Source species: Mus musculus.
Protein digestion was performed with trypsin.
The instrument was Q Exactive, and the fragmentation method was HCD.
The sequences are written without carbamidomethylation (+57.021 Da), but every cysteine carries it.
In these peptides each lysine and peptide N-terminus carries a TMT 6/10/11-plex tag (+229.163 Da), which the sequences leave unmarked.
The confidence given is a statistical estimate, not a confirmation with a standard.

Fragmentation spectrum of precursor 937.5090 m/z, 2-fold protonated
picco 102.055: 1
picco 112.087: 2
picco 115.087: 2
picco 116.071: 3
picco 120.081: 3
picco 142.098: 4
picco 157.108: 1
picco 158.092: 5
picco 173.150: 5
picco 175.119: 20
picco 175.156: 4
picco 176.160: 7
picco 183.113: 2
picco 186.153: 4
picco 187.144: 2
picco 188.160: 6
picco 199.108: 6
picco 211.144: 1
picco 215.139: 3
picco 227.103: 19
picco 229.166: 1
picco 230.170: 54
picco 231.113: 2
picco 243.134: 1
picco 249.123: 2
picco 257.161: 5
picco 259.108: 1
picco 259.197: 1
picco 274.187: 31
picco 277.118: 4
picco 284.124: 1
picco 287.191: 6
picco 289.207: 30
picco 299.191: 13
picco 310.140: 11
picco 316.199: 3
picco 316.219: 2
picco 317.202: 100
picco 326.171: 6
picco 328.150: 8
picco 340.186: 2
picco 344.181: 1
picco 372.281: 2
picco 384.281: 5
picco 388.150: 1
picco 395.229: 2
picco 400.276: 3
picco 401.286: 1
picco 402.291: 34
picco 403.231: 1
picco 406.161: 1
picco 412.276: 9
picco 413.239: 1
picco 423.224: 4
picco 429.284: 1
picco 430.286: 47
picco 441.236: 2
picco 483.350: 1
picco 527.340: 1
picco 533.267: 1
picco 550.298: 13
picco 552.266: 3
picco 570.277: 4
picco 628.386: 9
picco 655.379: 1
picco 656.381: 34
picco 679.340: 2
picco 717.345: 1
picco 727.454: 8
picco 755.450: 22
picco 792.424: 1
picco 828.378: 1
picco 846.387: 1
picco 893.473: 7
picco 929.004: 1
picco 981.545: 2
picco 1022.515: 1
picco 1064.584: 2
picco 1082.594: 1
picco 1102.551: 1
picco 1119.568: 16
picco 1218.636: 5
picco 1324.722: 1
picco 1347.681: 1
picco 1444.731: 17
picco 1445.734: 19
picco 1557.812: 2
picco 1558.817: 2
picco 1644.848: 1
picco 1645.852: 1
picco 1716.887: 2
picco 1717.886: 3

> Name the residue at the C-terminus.
R (arginine).

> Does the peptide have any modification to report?
None to report.

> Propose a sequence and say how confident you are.
SLPEVPETIEFEVR, 99%

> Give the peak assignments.
102.055  immonium E
112.087  immonium R-NH3
120.081  immonium F
157.108  y1-H2O
158.092  y1-NH3
175.119  y1
187.144  internal TI-CO
199.108  internal PE-CO
211.144  internal LP
215.139  internal TI
227.103  internal PE
230.170  cleaved tag
243.134  internal IE
249.123  internal EF-CO
257.161  y2-NH3
259.108  internal EF-H2O
274.187  y2
277.118  internal EF
289.207  a1
310.140  internal PET-H2O
317.202  b1
326.171  internal PEV
328.150  internal PET
340.186  internal LPE
344.181  internal ETI
388.150  internal EFE-H2O
402.291  a2
403.231  y3
406.161  internal EFE
412.276  b2-H2O
423.224  internal PEVP
430.286  b2
441.236  internal PETI
527.340  b3
533.267  y4-NH3
550.298  y4
552.266  internal PEVPE
570.277  internal PETIE
628.386  a4
656.381  b4
679.340  y5
717.345  internal PETIEF
727.454  a5
755.450  b5
792.424  y6
893.473  y7
929.004  precursor-NH3++
981.545  b7
1022.515  y8
1064.584  b8-H2O
1082.594  b8
1102.551  y9-NH3
1119.568  y9
1218.636  y10
1324.722  b10
1347.681  y11
1444.731  y12
1445.734  y12 13C
1557.812  y13
1558.817  y13 13C

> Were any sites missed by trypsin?
It has none.

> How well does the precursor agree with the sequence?
Calculated m/z 937.5091 implies an error of -0.1 ppm.

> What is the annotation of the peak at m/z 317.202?
The identity of the m/z 317.202 peak is b1: the first residue (S), charge 1+.

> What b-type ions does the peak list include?
b1, b2, b3, b4, b5, b7, b8 and b10.